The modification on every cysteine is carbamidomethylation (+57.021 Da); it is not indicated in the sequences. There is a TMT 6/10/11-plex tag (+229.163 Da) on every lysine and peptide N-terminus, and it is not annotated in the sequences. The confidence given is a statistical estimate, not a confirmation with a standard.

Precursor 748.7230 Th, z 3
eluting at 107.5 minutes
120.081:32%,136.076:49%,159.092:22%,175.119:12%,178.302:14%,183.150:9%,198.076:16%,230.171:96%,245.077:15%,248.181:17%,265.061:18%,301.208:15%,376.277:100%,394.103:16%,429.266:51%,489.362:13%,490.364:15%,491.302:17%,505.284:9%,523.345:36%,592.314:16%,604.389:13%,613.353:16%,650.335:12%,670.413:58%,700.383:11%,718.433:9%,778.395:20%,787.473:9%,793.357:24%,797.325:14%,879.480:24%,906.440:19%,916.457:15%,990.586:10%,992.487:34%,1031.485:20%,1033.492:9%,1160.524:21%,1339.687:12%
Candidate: AQPSSSEDELDSVFFK - 99%
Modified residues: only the fixed ones
Theoretical neutral mass: 2243.1363 Da
Cleavages seen: 10 of 15
From protein: Rho GTPase-activating protein 21 (Arhgap21, Q6DFV3)
Observed mass: 2243.147 Da
Assigned peaks:
- 120.081: F immonium
- 230.171: whole tag
- 301.208: b_1+
- 376.277: y_1+
- 429.266: b_2+
- 523.345: y_2+
- 613.353: b_4+
- 670.413: y_3+
- 700.383: b_5+
- 916.457: b_7+
- 1031.485: b_8+
- 1160.524: b_9+

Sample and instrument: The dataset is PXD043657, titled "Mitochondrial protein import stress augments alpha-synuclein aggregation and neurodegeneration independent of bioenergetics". The specimen is from Mus musculus. Conditions of this sample: material: spinal cord, Triton X-100 insoluble fraction; extract: 0.5% Triton X-100 insoluble fraction. Protease for the digest: trypsin. Instrument of acquisition: Orbitrap Fusion Lumos.